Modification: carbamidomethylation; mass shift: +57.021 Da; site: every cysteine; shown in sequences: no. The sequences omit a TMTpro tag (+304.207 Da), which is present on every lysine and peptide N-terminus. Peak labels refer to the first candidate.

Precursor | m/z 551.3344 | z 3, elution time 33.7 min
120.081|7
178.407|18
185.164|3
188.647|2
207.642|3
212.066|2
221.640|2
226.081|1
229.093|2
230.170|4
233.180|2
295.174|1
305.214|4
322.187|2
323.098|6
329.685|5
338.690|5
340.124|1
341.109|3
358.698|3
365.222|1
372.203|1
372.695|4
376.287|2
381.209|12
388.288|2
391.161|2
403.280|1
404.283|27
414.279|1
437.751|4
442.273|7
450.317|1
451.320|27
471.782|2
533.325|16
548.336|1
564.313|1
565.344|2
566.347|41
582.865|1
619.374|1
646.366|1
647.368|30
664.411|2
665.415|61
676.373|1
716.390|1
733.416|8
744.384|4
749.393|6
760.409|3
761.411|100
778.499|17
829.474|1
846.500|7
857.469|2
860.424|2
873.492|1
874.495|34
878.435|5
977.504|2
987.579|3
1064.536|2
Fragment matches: {"internal NN": 229.093, "intact tag": 305.214, "a1": 376.287, "b1": 404.283, "y1": 451.320, "b2": 533.325, "y2-H2O": 548.336, "y2": 566.347, "a3": 619.374, "b3": 647.368, "y3": 665.415, "a4": 733.416, "b4-NH3": 744.384, "b4": 761.411, "y4": 778.499, "a5": 846.500, "b5-NH3": 857.469, "b5": 874.495, "b6": 987.579}
Leading candidate: VENNLIVDK (confidence 99%)
PTMs: only the fixed ones
Theoretical neutral mass: 1650.9802 Da
Error: +0.7 ppm
Share of listed intensity explained: 73%
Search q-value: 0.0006
Source protein: Cyclin-dependent kinase 13 (CDK13, Q14004)
Protein positions: 548-556
Protein's organism: Homo sapiens

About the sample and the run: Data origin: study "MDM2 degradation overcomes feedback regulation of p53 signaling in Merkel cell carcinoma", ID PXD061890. Species of origin: Homo sapiens. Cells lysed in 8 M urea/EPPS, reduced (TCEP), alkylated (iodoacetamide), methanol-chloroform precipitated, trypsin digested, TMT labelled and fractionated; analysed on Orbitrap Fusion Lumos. enzyme=trypsin. Tandem mass spectra were obtained on Orbitrap Fusion Lumos by means of HCD fragmentation.